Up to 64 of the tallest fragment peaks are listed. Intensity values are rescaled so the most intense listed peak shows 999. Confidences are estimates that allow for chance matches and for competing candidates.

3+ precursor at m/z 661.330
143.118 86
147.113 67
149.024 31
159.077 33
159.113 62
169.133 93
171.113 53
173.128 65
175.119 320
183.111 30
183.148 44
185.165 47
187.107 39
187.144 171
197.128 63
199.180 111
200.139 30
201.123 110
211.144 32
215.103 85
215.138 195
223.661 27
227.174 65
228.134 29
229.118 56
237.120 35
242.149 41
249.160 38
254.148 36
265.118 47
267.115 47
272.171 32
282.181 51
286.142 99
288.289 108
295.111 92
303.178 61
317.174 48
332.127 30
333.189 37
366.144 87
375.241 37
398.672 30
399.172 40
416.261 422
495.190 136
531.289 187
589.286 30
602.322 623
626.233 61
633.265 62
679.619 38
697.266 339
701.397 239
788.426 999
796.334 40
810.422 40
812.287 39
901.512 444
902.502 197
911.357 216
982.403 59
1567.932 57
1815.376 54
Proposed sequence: M[Oxidation]FAEMAVDAVLSVADLQR (0.99)
Chemical formula: C85H140N22O28S2
Calculated monoisotopic mass: 1980.9649 Da
Protein match: T-complex protein 1 subunit epsilon (G4VF75)
Protein positions: 189-206
Taxon: Schistosoma mansoni
Order not shown by the fragments: M1-F2
Labelled peaks: 175.119 y1, 303.178 y2, 416.261 y3, 531.289 y4, 602.322 y5, 701.397 y6, 788.426 y7, 901.512 y8, 295.111 b2, 366.144 b3, 495.190 b4, 626.233 b5, 697.266 b6, 796.334 b7, 911.357 b8, 982.403 b9, 633.265 b6-CH4SO, 267.115 a2, 143.118 int(AV-CO), 159.113 int(SV-CO), 171.113 int(AV), 173.128 int(LS-CO), 183.111 int(LS-H2O), 187.107 int(SV), 201.123 int(LS), 215.103 int(VD), 229.118 int(DL), 242.149 int(LQ), 332.127 int(AEM)

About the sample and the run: The sample comes from Schistosoma mansoni. Sample conditions: material: male head; time: adult, 45 days after mouse infection; sex: male. Peptides were produced with trypsin as the protease.